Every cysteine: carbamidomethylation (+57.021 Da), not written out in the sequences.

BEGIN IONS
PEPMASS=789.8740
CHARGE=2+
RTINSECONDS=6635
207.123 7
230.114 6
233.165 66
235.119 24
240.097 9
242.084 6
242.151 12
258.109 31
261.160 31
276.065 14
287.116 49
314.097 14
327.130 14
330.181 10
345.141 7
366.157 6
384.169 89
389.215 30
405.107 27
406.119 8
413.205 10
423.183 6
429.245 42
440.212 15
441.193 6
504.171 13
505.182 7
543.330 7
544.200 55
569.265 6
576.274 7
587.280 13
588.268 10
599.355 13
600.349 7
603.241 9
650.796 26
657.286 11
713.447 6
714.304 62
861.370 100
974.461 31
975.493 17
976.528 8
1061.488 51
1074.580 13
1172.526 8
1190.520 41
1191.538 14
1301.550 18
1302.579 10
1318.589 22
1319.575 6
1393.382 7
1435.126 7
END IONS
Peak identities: internal-PH-CO 207.123, internal-QE-CO 230.114, a2 233.165, internal-PH 235.119, internal-QE-H2O 240.097, internal-IQ 242.151, internal-QE 258.109, b2 261.160, y2 287.116, internal-QES-H2O 327.130, internal-QES 345.141, y3-H2O 366.157, y3 384.169, b3 389.215, y4 544.200, b5-H2O 587.280, b5-NH3 588.268, y11-H2O^2 650.796, y5 657.286, y6 714.304, y7 861.370, y8 974.461, y9 1061.488, y10-H2O 1172.526, y10 1190.520, y11-NH3 1301.550, y11 1318.589
Putative IDs:
- FIQESIFGICPHM, 0.99
Formula: C72H107N17O19S2 | Calculated mass: 1577.7371 Da | Precursor mass error: -2.3 ppm | Matched intensity: 72% | Bond coverage: 10 of 12 | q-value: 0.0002 | Measured neutral mass: 1577.733 Da

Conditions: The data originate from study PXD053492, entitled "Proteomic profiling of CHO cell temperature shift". Species sampled: Cricetulus griseus. Sample conditions: strain: CHO-K1 (monoclonal antibody producing); material: cells; medium: SFM-II; treatment: temperature shift to 31 °C. Cleaved with trypsin. Setup: Orbitrap Eclipse, HCD.